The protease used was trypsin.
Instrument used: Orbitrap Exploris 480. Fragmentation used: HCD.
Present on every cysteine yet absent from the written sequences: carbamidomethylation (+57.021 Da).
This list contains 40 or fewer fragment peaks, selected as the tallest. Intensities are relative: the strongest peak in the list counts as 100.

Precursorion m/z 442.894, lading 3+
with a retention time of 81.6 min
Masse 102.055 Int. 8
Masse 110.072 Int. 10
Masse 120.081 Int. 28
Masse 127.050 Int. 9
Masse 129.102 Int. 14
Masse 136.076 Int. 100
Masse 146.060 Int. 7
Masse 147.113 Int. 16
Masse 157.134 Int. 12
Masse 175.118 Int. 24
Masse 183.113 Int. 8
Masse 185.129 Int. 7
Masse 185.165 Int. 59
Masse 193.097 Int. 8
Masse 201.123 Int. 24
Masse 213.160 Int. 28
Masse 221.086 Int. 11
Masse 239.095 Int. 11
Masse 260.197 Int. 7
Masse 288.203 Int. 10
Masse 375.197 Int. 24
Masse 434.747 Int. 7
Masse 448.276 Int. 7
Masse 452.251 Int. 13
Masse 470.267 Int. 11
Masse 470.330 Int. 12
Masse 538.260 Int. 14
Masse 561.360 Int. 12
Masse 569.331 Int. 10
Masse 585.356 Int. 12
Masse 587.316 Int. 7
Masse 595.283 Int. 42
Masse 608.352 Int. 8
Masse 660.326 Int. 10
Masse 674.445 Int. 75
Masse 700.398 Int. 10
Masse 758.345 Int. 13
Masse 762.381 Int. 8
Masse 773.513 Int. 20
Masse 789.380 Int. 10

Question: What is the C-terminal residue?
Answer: R = arginine.

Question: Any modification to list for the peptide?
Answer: No, nothing to report.

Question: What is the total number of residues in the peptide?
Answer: Number of residues: 12.

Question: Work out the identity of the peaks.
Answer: {"y1": 175.12, "y3": 375.20, "y4": 538.26, "y5": 595.28, "y6": 758.35, "b6": 569.33, "b5-H2O": 452.25, "immonium E": 102.06, "immonium Y": 136.08}

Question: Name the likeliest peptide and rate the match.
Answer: {"SPLTAVYGYAER": "very strong"}
Probably co-isolated: IVLLSTIK, charge 2, m/z 443.80; its peaks: y1 147.11, b2 213.16, y2 260.20, y4 448.28, y5 561.36, y6 674.45, y7 773.51